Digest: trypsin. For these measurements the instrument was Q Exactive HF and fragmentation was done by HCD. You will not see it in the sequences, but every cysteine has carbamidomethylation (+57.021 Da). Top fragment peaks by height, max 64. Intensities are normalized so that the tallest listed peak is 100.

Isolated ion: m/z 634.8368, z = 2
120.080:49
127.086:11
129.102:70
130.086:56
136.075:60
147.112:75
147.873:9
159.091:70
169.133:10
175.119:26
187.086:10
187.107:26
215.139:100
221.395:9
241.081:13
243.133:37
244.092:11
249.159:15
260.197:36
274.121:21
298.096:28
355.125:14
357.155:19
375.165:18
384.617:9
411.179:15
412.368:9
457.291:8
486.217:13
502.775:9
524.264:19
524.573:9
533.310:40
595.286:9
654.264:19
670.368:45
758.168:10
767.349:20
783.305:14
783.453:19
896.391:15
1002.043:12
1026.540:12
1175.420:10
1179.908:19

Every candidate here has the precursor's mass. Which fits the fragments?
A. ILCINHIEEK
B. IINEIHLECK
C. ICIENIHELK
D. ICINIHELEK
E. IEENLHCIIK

Answer E: IEENLHCIIK. Matches among the b and y ions: 1 for A, 1 for B, 3 for C, 2 for D and 9 for E.

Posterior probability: 0.99
Marked peaks: y1-H2O+ (129.102), y1-NH3+ (130.086), y1+ (147.112), a2+ (215.139), b2+ (243.133), y2+ (260.197), internal-LHC (411.179), b4+ (486.217), internal-LHCI (524.264), y4+ (533.310), y5+ (670.368), y6+ (783.453), b7+ (896.391), y8+ (1026.540)